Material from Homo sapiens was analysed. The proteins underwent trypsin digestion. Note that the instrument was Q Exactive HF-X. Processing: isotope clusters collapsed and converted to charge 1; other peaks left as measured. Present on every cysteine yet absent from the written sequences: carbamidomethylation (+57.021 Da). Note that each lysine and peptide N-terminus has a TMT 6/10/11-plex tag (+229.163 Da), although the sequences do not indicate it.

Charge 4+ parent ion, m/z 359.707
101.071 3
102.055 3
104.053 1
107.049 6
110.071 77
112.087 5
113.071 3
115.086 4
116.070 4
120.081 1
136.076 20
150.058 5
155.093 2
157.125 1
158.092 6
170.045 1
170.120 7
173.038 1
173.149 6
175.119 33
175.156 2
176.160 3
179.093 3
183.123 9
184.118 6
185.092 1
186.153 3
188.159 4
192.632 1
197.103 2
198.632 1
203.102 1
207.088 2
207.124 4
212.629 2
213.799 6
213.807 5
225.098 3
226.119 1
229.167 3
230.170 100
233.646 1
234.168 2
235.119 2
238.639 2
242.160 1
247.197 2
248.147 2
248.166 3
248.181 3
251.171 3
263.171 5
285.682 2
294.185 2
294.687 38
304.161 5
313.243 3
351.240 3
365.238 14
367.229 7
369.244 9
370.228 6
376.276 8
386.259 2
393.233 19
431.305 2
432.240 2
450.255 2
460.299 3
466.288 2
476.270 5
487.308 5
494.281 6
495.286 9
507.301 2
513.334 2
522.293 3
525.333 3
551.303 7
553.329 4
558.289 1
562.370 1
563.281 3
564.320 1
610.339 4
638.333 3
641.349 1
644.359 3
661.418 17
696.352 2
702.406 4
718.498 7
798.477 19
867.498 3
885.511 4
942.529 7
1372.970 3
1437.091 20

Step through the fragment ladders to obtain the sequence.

The precursor has m/z 359.707 and charge 4+, which gives a neutral mass of 1434.799 Da.

Here is the y series, read from the C-terminus and starting from water plus a proton (19.018):
y1 175.119: +156.101 = R
y2 304.161: +129.042 = E
y3 661.418: +357.257 = K(+229.16)
y4 798.477: +137.059 = H
y5 885.511: +87.034 = S
y6 942.529: +57.018 = G
Final y -> MH+: 493.28 = a gap consistent with T + Y, after taking off the terminal +229.16

b series, read from the N-terminus, beginning at a proton (1.007):
b1 393.233: +392.226 = Y with the terminal +229.16
b2 494.281: +101.048 = T
b3 551.303: +57.022 = G
b4 638.333: +87.030 = S

The assignment is YTGSHKER, and calculation gives its mass as 1434.799 Da.

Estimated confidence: 99%
Annotation: imm E = 102.055, imm H = 110.071, imm R-NH3 = 112.087, imm Y = 136.076, y1-NH3 = 158.092, y1 = 175.119, whole tag = 230.170, y2 = 304.161, a1 = 365.238, b1 = 393.233, a2 = 466.288, b2-H2O = 476.270, b2 = 494.281, y7²⁺ = 522.293, b3 = 551.303, a4 = 610.339, b4 = 638.333, y3 = 661.418, y4 = 798.477, y5-H2O = 867.498, y5 = 885.511, y6 = 942.529